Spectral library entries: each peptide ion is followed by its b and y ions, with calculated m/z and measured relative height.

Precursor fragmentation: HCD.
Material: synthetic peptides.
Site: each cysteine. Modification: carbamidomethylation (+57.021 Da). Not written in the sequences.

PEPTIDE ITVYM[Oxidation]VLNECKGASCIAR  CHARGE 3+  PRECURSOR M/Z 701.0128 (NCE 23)
175.12	6 "y1"
215.14	49 "b2"
314.21	5 "b3"
431.73	4 "y8²⁺"
477.27	5 "b4"
511.75	9 "y9²⁺"
576.27	7 "y10²⁺"
606.30	14 "y5"
624.31	7 "b5"
633.29	31 "y11²⁺"
677.34	9 "y6"
684.34	4 "b11²⁺"
689.83	32 "y12²⁺"
723.37	10 "b6"
734.36	19 "y7"
739.37	29 "y13²⁺"
748.37	3 "b13²⁺"
812.88	54 "y14²⁺"
836.46	6 "b7"
894.42	100 "y15²⁺"
943.95	81 "y16²⁺"
994.47	34 "y17²⁺"
1022.49	3 "y9"
1079.54	4 "b9"

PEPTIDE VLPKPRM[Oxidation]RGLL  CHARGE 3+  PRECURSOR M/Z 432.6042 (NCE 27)
132.10	1 "y1"
213.16	6 "b2"
429.75	2 "y7²⁺"
493.80	1 "y8²⁺"
542.33	100 "y9²⁺"
598.87	5 "y10²⁺"

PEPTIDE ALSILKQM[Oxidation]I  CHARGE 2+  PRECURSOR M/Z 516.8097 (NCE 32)
132.10	36 "y1"
185.13	68 "b2"
272.16	37 "b3"
279.14	8 "y2"
385.24	8 "b4"
407.20	28 "y3"
498.33	4 "b5"
535.29	62 "y4"
648.37	88 "y5"
754.48	10 "b7"
761.46	27 "y6"
848.49	100 "y7"